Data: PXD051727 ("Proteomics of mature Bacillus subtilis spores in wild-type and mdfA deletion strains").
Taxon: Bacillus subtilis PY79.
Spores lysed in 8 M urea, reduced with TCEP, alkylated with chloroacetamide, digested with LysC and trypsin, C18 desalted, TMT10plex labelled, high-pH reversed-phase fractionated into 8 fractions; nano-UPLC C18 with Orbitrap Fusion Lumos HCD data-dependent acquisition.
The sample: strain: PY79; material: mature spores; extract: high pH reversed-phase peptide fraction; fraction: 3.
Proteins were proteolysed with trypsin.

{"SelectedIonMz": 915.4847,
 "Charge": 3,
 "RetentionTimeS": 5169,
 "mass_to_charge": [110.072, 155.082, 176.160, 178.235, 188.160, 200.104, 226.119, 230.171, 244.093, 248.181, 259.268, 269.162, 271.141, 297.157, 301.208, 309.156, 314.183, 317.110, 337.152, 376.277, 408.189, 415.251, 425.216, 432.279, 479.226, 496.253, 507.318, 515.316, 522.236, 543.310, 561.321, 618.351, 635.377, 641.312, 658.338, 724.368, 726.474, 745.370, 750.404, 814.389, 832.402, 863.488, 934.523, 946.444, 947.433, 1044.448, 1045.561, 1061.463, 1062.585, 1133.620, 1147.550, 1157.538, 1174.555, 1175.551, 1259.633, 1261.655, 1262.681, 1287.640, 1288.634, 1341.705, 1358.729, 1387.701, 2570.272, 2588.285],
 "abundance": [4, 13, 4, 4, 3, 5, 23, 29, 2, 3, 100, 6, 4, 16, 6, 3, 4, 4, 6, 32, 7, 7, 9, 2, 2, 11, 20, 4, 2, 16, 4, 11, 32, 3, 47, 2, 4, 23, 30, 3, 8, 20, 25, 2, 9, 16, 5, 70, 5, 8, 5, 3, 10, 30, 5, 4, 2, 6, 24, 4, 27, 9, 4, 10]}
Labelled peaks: 155.08 int(PG); 200.10 int(AQ); 226.12 int(PGA); 230.17 tag ion; 244.09 int(QN[+0.9840]); 271.14 int(AAQ); 297.16 int(PGAA); 301.21 b1; 317.11 int(SND); 376.28 y1; 415.25 b2; 425.22 int(PGAAQ); 496.25 int(PGAAQA); 507.32 y2; 515.32 a3; 543.31 b3; 618.35 y3-NH3; 635.38 y3; 641.31 b4-NH3; 658.34 b4; 745.37 b5; 750.40 y4; 814.39 b6-H2O; 832.40 b6; 863.49 y5; 934.52 y6; 946.44 b7; 1044.45 b8-NH3; 1045.56 y7-NH3; 1061.46 b8; 1062.59 y7; 1133.62 y8; 1157.54 b9-NH3; 1174.56 b9; 1287.64 b10; 1341.71 y11-NH3; 1358.73 y11
Plausible peptides:
1. [+229.1629]-ANQN[+0.9840]SSNDLLVPGAAQAIDQMK[+229.1629]: 99%
Modifications: a TMT 6/10/11-plex tag on the N-terminus, deamidation on N4 and a TMT 6/10/11-plex tag on K22
Formula: C110[13C]8H196N30[15N]2O40S
Bonds covered: 19 of 21
From protein: Small, acid-soluble spore protein B (sspB, P04832)
Taxon: Bacillus subtilis
Order taken from the database: P12-A14